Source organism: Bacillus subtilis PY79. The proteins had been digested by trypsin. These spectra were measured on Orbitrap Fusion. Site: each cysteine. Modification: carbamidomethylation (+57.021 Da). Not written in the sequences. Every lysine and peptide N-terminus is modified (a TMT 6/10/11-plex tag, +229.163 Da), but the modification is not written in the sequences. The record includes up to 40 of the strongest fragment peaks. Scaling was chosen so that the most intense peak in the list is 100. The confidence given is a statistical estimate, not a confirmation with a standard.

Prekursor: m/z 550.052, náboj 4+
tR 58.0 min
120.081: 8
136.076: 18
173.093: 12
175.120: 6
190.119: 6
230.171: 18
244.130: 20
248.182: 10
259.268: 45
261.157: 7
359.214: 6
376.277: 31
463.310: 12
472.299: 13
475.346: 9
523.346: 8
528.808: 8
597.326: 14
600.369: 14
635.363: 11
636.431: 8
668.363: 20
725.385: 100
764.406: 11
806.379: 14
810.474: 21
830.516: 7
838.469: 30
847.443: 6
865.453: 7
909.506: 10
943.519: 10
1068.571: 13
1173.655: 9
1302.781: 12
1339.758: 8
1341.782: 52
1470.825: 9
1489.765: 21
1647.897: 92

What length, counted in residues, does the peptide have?
14 amino acid residues.

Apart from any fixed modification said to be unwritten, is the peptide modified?
No, nothing to report.

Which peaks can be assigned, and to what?
y1 = 376.277; y2 = 463.310; y3 = 600.369; y6 = 943.519; y7 2+ = 528.808; b1 = 359.214; b2 = 472.299; b3 = 635.363; b4 = 764.406; b5 = 865.453; b5-H2O = 847.443; Y immonium = 136.076; tag ion = 230.171

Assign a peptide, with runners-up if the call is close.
{"EIYETYIINTQHSK": "99%"}

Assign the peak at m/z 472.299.
The ion b2 accounts for m/z 472.299: the first 2 residues (EI), charge 1+.

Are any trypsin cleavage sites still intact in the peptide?
None.